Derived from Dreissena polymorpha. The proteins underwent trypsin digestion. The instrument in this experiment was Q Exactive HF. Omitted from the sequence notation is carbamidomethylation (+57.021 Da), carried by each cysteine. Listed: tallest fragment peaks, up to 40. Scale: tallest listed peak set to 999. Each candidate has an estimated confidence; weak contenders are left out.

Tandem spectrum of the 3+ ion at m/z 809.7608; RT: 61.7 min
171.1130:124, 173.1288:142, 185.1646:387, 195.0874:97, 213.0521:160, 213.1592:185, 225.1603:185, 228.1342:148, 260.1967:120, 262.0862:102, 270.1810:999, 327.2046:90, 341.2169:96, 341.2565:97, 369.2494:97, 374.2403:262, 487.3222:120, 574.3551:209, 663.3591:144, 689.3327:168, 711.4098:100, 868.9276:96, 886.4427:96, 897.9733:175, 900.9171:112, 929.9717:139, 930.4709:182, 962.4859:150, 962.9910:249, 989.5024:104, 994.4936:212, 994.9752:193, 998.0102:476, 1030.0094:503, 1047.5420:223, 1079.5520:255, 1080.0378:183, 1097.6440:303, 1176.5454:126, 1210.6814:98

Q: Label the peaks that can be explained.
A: 171.1130 = internal VA; 185.1646 = internal VI-CO; 213.1592 = internal VI; 228.1342 = internal LN; 260.1967 = y2; 270.1810 = b3; 341.2169 = internal LNI; 341.2565 = a4; 369.2494 = b4; 374.2403 = y3; 487.3222 = y4; 574.3551 = y5; 663.3591 = y11++; 711.4098 = y6; 886.4427 = y15++; 897.9733 = y16-CH4SO++; 929.9717 = y16++; 930.4709 = y16++ isotope; 962.4859 = y17-CH4SO++; 962.9910 = y17-CH4SO++ isotope; 994.4936 = y17++; 998.0102 = y18-CH4SO++; 1030.0094 = y18++; 1047.5420 = y19-CH4SO++; 1079.5520 = y19++; 1210.6814 = y10

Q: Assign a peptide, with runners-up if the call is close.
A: GVIVAESIM(+15.99)ADDRETLHSLNIK
Estimated confidence: high
Other contenders: none in contention